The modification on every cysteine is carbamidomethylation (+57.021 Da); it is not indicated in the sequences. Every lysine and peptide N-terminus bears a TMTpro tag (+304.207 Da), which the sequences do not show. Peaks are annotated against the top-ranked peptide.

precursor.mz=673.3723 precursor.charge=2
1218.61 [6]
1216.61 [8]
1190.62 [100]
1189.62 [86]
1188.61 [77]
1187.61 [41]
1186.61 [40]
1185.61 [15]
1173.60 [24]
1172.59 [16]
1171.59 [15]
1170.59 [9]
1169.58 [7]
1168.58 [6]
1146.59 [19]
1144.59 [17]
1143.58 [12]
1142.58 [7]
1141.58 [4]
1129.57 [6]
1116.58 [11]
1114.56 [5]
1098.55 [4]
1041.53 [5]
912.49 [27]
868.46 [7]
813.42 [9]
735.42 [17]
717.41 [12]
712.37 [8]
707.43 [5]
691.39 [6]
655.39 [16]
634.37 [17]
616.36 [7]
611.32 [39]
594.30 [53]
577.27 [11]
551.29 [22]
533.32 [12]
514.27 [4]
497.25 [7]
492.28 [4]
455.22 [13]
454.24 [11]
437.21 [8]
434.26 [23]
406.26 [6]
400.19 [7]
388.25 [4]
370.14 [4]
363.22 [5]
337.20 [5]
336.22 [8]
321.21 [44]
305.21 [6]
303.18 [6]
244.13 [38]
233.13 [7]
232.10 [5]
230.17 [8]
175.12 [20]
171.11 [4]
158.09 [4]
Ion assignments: 158.09 is y1-17 | 175.12 is y1 | 303.18 is y2 | 305.21 is tag ion | 400.19 is y3-17 | 406.26 is a1 | 434.26 is b1 | 437.21 is internal PPNQ | 497.25 is y4-17 | 514.27 is y4 | 533.32 is b2 | 594.30 is y5-17 | 611.32 is y5 | 616.36 is b3-18 | 634.37 is b3 | 707.43 is a4 | 712.37 is y6 | 717.41 is b4-18 | 735.42 is b4 | 813.42 is y7 | 912.49 is y8
Potential peptides:
1. EVTTPPNQR: 99%
Mods: only the fixed ones
Monoisotopic mass: 1344.7322 Da
Matched intensity: 28%
Taxon: Homo sapiens
Residues whose order the peaks leave open: P6-N7

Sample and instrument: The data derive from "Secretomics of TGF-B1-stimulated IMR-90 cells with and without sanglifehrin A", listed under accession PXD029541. Sample source (organism): Homo sapiens. Conditions of this sample: strain: IMR-90; material: lung fibroblast culture supernatant (secretome); method: TMT multiplexed, Orbitrap Fusion Lumos; extract: tryptic peptides. Proteolysis: trypsin.